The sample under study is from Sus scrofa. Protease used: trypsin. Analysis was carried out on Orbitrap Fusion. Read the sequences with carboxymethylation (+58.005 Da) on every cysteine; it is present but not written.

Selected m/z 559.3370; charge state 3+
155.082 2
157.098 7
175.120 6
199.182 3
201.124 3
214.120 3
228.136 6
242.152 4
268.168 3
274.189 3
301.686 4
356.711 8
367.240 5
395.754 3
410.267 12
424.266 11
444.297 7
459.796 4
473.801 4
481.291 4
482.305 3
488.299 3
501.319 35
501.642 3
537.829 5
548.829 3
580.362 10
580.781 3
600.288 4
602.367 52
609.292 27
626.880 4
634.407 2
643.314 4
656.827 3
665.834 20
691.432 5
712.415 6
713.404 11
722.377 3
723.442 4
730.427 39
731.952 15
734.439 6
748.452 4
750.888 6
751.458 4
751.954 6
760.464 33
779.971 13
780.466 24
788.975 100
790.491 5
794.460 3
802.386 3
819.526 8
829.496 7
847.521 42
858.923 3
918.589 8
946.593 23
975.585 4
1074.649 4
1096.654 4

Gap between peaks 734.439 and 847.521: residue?
Measured gap 113.082 versus residue mass 113.084: a match to leucine or isoleucine (L/I).

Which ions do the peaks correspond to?
175.120 is y1+ +R, 274.189 is y2+ +V, 444.297 is y4+ +GI, 501.319 is y5+ +G, 602.367 is y6+ +T, 301.686 is y6++, 730.427 is y7+ +Q, 829.496 is y8+ +V, 1096.654 is y11+ +PGI, 548.829 is y11++, 626.880 is y12++ +R, 731.952 is y14++ +PL, 760.464 is y15++ +G, 788.975 is y16++ +G, 157.098 is b2+ +VG, 214.120 is b3+ +G, 580.362 is b6+ +PLR, 734.439 is b8+ +PG, 847.521 is b9+ +I, 424.266 is b9++, 946.593 is b10+ +V, 473.801 is b10++, 1074.649 is b11+ +Q, 537.829 is b11++, 751.458 is b16++, 712.415 is y7-H2O+, 713.404 is y7-NH3+, 356.711 is y7-H2O++, 723.442 is y14-NH3++, 751.954 is y15-NH3++, 779.971 is y16-H2O++, 780.466 is y16-NH3++, 819.526 is a9+, 155.082 is int. GP, 228.136 is int. VQ, 268.168 is int. GPL, 367.240 is int. PGIV, 634.407 is int. PLRPGI

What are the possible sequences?
VGGPLRPGIVQTGGIVR
Probability correct: 99%